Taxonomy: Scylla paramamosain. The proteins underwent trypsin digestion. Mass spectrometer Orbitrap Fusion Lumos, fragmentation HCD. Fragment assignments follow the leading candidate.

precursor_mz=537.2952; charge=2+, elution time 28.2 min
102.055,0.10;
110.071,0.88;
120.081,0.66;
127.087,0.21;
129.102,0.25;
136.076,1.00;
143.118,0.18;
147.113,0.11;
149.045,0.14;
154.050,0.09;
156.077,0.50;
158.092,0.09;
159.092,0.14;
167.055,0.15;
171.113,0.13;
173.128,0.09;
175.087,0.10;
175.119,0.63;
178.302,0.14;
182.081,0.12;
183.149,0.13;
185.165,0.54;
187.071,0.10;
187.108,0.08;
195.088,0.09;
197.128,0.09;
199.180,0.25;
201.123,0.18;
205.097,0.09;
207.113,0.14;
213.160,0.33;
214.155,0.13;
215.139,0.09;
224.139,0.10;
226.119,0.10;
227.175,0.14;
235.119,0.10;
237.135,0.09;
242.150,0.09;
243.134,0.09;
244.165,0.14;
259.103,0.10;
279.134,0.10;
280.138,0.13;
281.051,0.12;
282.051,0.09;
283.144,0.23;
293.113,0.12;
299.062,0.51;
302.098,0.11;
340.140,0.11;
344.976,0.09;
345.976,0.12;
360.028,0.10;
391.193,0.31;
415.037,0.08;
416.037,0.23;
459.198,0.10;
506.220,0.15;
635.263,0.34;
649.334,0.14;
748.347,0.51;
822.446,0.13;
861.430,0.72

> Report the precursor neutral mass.
First m/z − 1.00728, then × 2: 1072.576 Da.

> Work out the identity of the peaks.
175.119 (y(1) +R); 391.193 (y(3) +SE); 506.220 (y(4) +D); 635.263 (y(5) +E); 748.347 (y(6) +L); 861.430 (y(7) +I); 213.160 (b(2) +LV); 158.092 (y(1)-NH3); 185.165 (a(2)); 102.055 (imm(E))

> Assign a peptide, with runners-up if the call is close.
LVILEDSER (prob. 0.99)